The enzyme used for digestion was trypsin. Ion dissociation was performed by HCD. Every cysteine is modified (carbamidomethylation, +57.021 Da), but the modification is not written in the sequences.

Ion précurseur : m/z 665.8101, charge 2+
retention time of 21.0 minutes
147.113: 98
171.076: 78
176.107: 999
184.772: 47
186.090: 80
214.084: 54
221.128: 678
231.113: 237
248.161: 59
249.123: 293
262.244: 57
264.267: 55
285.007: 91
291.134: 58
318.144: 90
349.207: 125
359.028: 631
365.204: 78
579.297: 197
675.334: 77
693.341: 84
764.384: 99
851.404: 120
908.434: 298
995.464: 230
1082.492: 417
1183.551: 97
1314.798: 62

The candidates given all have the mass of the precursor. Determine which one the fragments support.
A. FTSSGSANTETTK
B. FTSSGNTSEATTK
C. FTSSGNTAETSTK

FTSSGSANTETTK, option A. Matched b and y ions by option: 12 for A, 9 for B and 8 for C.

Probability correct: 99%
Fragment assignments:
147.113,y1
221.128,a2
231.113,b2-18
248.161,y2
249.123,b2
318.144,b3-18
349.207,y3
579.297,y5
675.334,y6-18
693.341,y6
764.384,y7
851.404,y8
908.434,y9
995.464,y10
1082.492,y11
1183.551,y12